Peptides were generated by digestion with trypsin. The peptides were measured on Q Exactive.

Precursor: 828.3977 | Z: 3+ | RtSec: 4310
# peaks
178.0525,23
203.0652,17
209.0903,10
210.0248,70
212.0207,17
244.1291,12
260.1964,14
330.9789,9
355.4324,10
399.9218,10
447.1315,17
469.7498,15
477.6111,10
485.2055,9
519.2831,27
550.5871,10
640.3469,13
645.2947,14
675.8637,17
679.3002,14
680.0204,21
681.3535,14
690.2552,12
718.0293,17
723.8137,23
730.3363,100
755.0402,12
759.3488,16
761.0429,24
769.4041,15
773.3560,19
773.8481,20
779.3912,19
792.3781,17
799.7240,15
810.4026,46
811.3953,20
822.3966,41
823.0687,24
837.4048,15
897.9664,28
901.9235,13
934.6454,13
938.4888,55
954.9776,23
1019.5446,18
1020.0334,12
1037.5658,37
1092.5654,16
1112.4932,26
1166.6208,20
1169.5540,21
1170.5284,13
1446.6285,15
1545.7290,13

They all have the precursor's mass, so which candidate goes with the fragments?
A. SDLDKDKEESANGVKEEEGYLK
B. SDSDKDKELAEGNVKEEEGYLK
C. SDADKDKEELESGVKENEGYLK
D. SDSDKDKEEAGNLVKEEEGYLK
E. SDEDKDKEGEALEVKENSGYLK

Option: E; peptide: SDEDKDKEGEALEVKENSGYLK. Matched b and y ions stand at 3 for A, 3 for B, 3 for C, 3 for D and 20 for E.

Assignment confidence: 99%
Fragment ions:
b2: 203.07
internal DK: 244.13
y2: 260.20
b4: 447.13
y8++: 469.75
y9++: 519.28
y11++: 640.35
y12++: 675.86
y6: 681.35
b6: 690.26
y19+++: 718.03
b13++: 723.81
y20+++: 761.04
b14++: 773.36
y7-H2O: 792.38
y7: 810.40
precursor-H2O+++: 822.40
b15++: 837.40
b16++: 901.92
y8: 938.49
y17++: 954.98
y9-H2O: 1019.54
y9: 1037.57
b20++: 1112.49
y10: 1166.62
b13: 1446.63